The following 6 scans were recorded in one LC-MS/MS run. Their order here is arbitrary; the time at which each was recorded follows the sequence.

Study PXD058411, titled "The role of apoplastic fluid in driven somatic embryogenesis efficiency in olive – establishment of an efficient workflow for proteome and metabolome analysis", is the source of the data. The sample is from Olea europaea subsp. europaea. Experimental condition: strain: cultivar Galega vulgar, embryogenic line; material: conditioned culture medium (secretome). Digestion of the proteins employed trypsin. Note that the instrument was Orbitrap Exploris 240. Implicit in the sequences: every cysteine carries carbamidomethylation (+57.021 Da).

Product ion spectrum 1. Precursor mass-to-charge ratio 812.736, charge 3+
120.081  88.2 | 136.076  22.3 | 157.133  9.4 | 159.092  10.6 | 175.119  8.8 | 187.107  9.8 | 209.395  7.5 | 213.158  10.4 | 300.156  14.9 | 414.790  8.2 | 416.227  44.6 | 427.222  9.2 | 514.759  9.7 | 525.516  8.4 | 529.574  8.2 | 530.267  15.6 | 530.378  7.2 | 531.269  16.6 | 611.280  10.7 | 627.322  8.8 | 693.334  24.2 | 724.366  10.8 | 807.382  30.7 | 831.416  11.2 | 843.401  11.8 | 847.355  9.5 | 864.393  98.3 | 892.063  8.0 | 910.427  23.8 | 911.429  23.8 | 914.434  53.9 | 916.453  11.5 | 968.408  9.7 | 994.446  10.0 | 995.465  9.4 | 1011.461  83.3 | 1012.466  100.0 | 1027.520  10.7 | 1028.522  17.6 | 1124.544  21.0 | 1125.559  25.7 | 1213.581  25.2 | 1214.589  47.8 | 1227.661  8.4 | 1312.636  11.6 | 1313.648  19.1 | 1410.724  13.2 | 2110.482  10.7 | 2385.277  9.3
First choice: VGFPGEAGGAAIADVIFGNYNPSGR (confidence 0.99)
Assigned peaks: immonium F = 120.081; immonium Y = 136.076; y1+ = 175.119; int. VI = 213.158; int. IAD = 300.156; y4+ = 416.227; y5+ = 530.267; y6+ = 693.334; y7+ = 807.382; b10+ = 843.401; y8+ = 864.393; b11+ = 914.434; y19-H2O++ = 916.453; y9-NH3+ = 994.446; y9+ = 1011.461; y9+ 13C = 1012.466; b12+ = 1027.520; y10+ = 1124.544; b14+ = 1213.581
Eluted at 64.2 min

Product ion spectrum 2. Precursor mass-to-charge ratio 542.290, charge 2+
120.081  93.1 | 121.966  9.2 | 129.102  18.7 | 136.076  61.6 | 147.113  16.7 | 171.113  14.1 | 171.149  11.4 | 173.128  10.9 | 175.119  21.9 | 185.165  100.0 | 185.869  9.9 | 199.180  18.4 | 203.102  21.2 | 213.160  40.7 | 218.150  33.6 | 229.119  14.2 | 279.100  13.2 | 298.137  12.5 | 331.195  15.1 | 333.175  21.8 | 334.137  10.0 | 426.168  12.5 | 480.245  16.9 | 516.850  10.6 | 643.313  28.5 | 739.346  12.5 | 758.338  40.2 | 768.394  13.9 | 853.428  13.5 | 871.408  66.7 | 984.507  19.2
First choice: VLLDYFDAK (confidence 0.99)
Assigned peaks: immonium F = 120.081; y1-H2O+ = 129.102; immonium Y = 136.076; y1+ = 147.113; a2+ = 185.165; b2+ = 213.160; y2+ = 218.150; int. LD = 229.119; int. DY = 279.100; y3+ = 333.175; int. DYF = 426.168; y4+ = 480.245; y5+ = 643.313; y6+ = 758.338; y7+ = 871.408; y8+ = 984.507
Eluted at 42.0 min

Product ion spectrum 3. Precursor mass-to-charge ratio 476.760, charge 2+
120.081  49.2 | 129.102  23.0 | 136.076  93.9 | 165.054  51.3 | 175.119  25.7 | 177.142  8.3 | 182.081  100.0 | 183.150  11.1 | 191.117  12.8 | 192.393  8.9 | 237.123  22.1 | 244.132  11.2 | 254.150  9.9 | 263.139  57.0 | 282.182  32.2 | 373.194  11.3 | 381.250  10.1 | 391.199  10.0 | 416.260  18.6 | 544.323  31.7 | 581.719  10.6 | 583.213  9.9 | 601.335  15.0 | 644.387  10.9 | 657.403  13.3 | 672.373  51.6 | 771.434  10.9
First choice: KDFPLAVY (confidence 0.99)
Assigned peaks: immonium F = 120.081; immonium Y = 136.076; y1+ = 182.081; b2+ = 244.132; y2-H2O+ = 263.139; int. PLA = 282.182; b3-H2O+ = 373.194; int. PLAV = 381.250; b3+ = 391.199; b5+ = 601.335; b6+ = 672.373; b7+ = 771.434
Eluted at 38.4 min

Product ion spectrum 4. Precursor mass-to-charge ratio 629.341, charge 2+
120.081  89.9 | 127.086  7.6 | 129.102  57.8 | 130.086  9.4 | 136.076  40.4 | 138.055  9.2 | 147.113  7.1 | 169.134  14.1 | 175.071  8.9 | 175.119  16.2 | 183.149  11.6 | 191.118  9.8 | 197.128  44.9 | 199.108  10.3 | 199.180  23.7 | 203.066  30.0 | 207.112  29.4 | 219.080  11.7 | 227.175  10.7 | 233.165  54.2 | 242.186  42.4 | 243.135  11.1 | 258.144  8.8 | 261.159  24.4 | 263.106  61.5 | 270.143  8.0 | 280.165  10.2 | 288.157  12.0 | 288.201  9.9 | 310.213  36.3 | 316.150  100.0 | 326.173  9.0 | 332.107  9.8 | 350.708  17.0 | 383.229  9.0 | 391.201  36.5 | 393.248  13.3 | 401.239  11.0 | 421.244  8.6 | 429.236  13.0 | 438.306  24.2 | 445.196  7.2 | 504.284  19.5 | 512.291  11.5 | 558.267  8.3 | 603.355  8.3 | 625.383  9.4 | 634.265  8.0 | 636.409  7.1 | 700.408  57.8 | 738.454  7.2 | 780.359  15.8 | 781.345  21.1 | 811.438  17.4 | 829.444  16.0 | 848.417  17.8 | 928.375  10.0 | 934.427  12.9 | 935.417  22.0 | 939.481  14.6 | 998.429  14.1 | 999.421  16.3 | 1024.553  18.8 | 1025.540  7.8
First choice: SDLIEPVIKPM[+15.9949] (confidence 0.95) / SDLIEPVIKP[+15.9949]M (confidence 0.05)
Too few site-determining ions to place the modification firmly.
Assigned peaks (best match): a2+ = 175.071; y2-CH4SO+ = 199.108; b2+ = 203.066; y2+ = 263.106; a3+ = 288.157; int. PVI = 310.213; b3+ = 316.150; int. EPV = 326.173; y6++ = 350.708; y3+ = 391.201; a4+ = 401.239; b4+ = 429.236; int. PVIK = 438.306; y4+ = 504.284; b5+ = 558.267; y5+ = 603.355; y6-CH4SO+ = 636.409; y6+ = 700.408; y7-H2O+ = 811.438; y7+ = 829.444
Eluted at 36.0 min

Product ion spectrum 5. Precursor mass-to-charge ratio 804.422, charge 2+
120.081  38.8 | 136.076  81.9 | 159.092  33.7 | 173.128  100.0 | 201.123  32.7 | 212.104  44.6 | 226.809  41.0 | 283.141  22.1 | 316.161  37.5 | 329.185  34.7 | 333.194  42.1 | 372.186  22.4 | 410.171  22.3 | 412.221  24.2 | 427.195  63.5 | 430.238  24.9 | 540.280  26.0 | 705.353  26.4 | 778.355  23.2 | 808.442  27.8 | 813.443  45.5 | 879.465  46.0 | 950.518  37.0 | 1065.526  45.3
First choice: SIQTLDAATNFIWK (confidence 0.99)
Assigned peaks: immonium F = 120.081; immonium W = 159.092; a2+ = 173.128; b2+ = 201.123; y2-NH3+ = 316.161; b3+ = 329.185; y2+ = 333.194; b4-H2O+ = 412.221; b4+ = 430.238; y6+ = 808.442; y7+ = 879.465; y8+ = 950.518; y9+ = 1065.526
Eluted at 53.7 min

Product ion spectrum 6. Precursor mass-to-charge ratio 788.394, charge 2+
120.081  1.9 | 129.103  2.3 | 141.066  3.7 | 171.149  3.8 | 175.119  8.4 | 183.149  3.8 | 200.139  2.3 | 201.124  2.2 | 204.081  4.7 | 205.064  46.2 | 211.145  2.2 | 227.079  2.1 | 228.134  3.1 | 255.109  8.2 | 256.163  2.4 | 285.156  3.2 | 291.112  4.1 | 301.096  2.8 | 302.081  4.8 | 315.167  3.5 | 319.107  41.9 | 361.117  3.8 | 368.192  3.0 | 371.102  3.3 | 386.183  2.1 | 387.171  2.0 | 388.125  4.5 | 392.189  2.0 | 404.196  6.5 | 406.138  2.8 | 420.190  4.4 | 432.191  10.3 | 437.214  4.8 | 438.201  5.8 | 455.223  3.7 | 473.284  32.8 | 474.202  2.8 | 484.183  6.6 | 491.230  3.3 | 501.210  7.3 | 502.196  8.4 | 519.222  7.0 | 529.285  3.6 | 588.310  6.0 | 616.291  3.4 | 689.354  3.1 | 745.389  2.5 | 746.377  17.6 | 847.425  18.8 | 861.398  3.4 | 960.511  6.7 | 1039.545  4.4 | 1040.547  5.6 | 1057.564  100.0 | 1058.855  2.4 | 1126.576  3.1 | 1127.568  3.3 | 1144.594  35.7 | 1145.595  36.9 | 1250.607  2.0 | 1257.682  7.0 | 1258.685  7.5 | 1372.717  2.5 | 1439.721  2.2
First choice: M[+15.9949]GNLSPLTGTN[+0.9840]GQIR (confidence 0.99)
Assigned peaks: b2-CH4SO+ = 141.066; y1+ = 175.119; int. PL-CO = 183.149; int. NL-CO = 200.139; int. LS = 201.124; b2+ = 205.064; int. PL = 211.145; int. NL = 228.134; b3-CH4SO+ = 255.109; int. GNL = 285.156; a3+ = 291.112; b3-H2O+ = 301.096; b3-NH3+ = 302.081; int. NLS = 315.167; b3+ = 319.107; b4-CH4SO+ = 368.192; a4+ = 404.196; b4+ = 432.191; b5-CH4SO+ = 455.223; y4+ = 473.284; a5+ = 491.230; b5-H2O+ = 501.210; b5-NH3+ = 502.196; b5+ = 519.222; y10++ = 529.285; y5+ = 588.310; y6+ = 689.354; y7+ = 746.377; y8+ = 847.425; y9+ = 960.511; y10-H2O+ = 1039.545; y10-H2O+ 13C = 1040.547; y10+ = 1057.564; y11-H2O+ = 1126.576; y11-NH3+ = 1127.568; y11+ = 1144.594; y11+ 13C = 1145.595; y12+ = 1257.682; y12+ 13C = 1258.685
Eluted at 32.6 min